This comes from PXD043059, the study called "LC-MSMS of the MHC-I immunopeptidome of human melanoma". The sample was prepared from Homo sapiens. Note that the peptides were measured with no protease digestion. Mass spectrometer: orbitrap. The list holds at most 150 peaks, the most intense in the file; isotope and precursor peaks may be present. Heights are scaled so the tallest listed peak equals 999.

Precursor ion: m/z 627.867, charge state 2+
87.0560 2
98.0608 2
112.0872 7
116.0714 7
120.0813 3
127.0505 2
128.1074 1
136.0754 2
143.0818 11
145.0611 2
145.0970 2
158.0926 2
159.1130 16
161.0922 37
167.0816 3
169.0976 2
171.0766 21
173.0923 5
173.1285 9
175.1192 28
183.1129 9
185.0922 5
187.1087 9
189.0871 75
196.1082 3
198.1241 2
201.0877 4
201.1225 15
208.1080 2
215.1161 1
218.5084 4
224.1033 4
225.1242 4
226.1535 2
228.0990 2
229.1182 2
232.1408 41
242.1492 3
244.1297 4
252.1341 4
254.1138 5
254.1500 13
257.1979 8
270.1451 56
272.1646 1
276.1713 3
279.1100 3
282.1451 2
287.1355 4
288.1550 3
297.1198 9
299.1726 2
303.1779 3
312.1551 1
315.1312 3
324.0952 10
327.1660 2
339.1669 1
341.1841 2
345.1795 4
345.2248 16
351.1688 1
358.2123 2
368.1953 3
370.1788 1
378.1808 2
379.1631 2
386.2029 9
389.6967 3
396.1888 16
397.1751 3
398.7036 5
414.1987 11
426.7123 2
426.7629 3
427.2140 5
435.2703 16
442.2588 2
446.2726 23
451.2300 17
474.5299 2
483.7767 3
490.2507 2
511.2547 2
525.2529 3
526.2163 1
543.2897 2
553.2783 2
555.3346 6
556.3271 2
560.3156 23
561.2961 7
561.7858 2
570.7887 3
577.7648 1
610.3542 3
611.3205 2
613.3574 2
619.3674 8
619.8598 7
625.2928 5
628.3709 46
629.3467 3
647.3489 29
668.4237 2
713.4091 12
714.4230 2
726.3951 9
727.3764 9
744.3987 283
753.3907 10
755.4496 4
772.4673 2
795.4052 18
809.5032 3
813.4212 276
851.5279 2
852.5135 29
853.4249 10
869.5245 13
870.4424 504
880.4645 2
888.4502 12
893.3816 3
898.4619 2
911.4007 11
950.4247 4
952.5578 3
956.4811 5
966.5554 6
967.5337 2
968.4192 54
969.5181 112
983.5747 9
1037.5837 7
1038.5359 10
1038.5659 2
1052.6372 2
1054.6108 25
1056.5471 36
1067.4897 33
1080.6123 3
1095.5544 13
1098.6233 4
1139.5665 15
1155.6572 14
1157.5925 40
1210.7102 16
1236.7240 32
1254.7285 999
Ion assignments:
ion	m/z
Imm-N	87.0560
Imm-R-NH3	112.0872
y1-NH3	158.0926
a2	173.1285
y1	175.1192
b2-H2O	183.1129
b2	201.1225
b3-H2O	254.1500
b3	272.1646
y2	303.1779
b4-H2O	368.1953
b4	386.2029
y7-NH3++	426.7629
y7++	435.2703
y3-NH3	442.2588
y8-NH3++	483.7767
y4-NH3	555.3346
y5-NH3	668.4237
y6-NH3	755.4496
y6	772.4673
y7-H2O	851.5279
y7-NH3	852.5135
y7	869.5245
b9	952.5578
y8-NH3	966.5554
y8	983.5747
y9-NH3	1037.5837
y9	1054.6108
b10	1080.6123
y10	1155.6572
precursor	1254.7285
Matches:
1. VTANPSIIRQR - 0.90
Modifications: none
Molecular formula: C53H95N19O16
Intensity explained: 36%
Bond coverage: 7 of 10
Organism: Homo sapiens